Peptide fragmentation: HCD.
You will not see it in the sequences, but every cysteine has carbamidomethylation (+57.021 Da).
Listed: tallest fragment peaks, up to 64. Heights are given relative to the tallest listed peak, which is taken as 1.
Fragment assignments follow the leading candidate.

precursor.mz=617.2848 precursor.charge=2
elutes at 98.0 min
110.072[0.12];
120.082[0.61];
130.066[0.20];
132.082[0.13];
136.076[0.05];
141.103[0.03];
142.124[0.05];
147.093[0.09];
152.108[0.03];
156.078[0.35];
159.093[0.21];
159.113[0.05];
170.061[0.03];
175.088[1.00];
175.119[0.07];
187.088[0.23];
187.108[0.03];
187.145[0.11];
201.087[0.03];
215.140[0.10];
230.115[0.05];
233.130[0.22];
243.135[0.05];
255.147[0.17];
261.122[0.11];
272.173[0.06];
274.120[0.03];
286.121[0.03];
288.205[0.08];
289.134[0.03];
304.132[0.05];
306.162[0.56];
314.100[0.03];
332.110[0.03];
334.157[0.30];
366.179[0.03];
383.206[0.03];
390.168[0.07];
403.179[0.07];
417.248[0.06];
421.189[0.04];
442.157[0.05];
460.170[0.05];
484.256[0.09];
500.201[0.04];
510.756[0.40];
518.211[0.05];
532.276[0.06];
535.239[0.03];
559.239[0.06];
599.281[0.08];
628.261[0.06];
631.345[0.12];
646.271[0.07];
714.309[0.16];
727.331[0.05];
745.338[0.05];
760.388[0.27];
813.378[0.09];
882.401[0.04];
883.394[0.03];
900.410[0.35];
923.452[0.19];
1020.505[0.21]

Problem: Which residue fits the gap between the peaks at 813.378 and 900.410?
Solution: The distance between the peaks is 87.032, which fits the residue mass of serine (S), 87.032.

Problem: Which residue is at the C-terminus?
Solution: Histidine, H.

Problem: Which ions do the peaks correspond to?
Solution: 110.07 [imm(H)], 120.08 [imm(F)], 156.08 [y1], 159.09 [imm(W)], 159.11 [int SV-28], 187.11 [int SV], 230.12 [int TQ], 255.15 [y2], 274.12 [int WS], 306.16 [a2], 314.10 [int DDT-18], 332.11 [int DDT], 334.16 [b2], 366.18 [y3-17], 383.21 [y3], 403.18 [b3-18], 421.19 [b3], 460.17 [int DDTQ], 484.26 [y4], 535.24 [y9-17^2], 599.28 [y5], 714.31 [y6], 813.38 [y7], 882.40 [y8-18], 900.41 [y8]

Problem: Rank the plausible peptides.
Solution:
* FWSVDDTQVH, 99%

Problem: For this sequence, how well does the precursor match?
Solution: Calculation gives m/z 617.2804, hence an error of +7.2 ppm.

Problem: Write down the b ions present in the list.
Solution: b2 and b3.

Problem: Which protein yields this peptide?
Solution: 4-hydroxyphenylpyruvate dioxygenase (HPD, P32754), residues 209 to 218.

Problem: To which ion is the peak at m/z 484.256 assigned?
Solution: mz=484.256; ion=y4; description=the last 4 residues (TQVH), charge 1+